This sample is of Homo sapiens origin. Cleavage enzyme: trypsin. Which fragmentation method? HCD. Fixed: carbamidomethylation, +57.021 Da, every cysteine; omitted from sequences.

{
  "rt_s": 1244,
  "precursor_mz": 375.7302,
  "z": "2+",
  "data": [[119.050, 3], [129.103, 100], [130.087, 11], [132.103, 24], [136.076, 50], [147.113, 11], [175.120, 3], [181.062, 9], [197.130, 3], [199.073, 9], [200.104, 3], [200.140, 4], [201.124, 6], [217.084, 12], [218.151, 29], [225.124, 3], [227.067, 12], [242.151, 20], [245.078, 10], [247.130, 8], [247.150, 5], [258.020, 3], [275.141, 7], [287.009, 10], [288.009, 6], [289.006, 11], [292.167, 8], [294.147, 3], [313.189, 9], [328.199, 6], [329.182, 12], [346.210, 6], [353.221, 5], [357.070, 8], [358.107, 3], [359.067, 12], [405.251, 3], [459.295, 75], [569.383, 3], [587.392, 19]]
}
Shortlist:
1. YKIQAK [99%]
Calculated monoisotopic mass: 749.4436 Da
Intensity explained: 69%
From protein: Signal transducer and activator of transcription 2 (STAT2, P52630)
Location: 177-182
Taxon: Homo sapiens
Neutral mass: 749.446 Da
Labelled peaks: 147.113 (y(1)); 218.151 (y(2)); 346.210 (y(3)); 459.295 (y(4)); 587.392 (y(5)); 292.167 (b(2)); 405.251 (b(3)); 129.103 (y(1)-H2O); 130.087 (y(1)-NH3); 200.140 (y(2)-H2O); 201.124 (y(2)-NH3); 328.199 (y(3)-H2O); 329.182 (y(3)-NH3); 275.141 (b(2)-NH3); 200.104 (int(QA)); 242.151 (int(IQ)); 313.189 (int(IQA)); 136.076 (Y immonium)